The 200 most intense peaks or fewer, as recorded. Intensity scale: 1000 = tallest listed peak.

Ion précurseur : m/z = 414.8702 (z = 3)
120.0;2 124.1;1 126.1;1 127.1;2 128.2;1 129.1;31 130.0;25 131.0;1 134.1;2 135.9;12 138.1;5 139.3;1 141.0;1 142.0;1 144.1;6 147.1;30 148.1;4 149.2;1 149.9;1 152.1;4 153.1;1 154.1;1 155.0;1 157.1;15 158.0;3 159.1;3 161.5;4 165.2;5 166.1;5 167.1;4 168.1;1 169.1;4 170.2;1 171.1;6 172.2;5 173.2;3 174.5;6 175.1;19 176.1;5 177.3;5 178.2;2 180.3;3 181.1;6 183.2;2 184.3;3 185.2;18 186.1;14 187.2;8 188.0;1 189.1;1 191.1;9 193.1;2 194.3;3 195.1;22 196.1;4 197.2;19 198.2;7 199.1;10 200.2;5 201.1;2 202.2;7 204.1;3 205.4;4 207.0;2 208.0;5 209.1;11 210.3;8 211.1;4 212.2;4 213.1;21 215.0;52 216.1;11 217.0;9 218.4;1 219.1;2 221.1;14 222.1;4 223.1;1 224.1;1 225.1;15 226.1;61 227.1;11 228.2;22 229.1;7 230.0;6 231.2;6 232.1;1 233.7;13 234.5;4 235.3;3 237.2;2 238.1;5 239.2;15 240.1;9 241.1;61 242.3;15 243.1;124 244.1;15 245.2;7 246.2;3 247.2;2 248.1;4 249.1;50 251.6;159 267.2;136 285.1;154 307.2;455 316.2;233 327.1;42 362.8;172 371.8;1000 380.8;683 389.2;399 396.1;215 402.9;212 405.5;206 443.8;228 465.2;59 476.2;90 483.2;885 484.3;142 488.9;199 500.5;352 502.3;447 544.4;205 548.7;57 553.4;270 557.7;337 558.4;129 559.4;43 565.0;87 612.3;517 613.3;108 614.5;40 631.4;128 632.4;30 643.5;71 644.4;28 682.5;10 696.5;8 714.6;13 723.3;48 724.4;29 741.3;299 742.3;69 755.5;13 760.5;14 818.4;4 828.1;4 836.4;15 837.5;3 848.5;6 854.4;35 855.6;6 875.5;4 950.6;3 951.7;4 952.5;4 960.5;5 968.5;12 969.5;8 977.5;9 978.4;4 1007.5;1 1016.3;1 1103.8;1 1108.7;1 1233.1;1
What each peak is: 147.1 [y1+ +K], 389.2 [y3+ +NK], 195.1 [y3++], 502.3 [y4+ +I], 251.6 [y4++], 631.4 [y5+ +E], 316.2 [y5++], 380.8 [y6++ +E], 488.9 [y8++ +TD], 553.4 [y9++ +E], 267.2 [b2+ +HE], 483.2 [b4+ +TD], 612.3 [b5+ +E], 741.3 [b6+ +E], 854.4 [b7+ +I], 548.7 [b9++ +NK], 129.1 [y1-H2O+], 544.4 [y9-H2O++], 249.1 [b2-H2O+], 465.2 [b4-H2O+], 723.3 [b6-H2O+], 484.3 [b4+ isotope], 613.3 [b5+ isotope], 632.4 [y5+ isotope], 724.4 [b6-H2O+ isotope], 742.3 [b6+ isotope], 855.6 [b7+ isotope]
Match: HETDEEINKK
P(correct): 99%
Modified residues: none
Formula: C51H83N15O21
Calculated monoisotopic mass: 1241.5888 Da
Error: -0.0 ppm
Explained intensity: 52%
Bond coverage: 7 of 9
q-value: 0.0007
Protein: Triosephosphate isomerase (tpiA, A6QF83)
Taxon: Staphylococcus aureus
Neutral mass: 1241.589 Da
Order not shown by the fragments: T3-D4, N8-K9

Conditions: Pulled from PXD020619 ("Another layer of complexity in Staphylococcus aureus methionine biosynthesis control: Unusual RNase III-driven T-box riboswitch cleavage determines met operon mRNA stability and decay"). Sampled organism(s): Staphylococcus aureus subsp. aureus str. Newman. Sample conditions: strain: Newman; material: cells; medium: chemically defined medium without methionine; treatment: methionine addition after methionine deprivation; dose: 10 mM methionine. The peptides result from digestion with trypsin. MS2 resolution: low (0.5 m/z tolerance).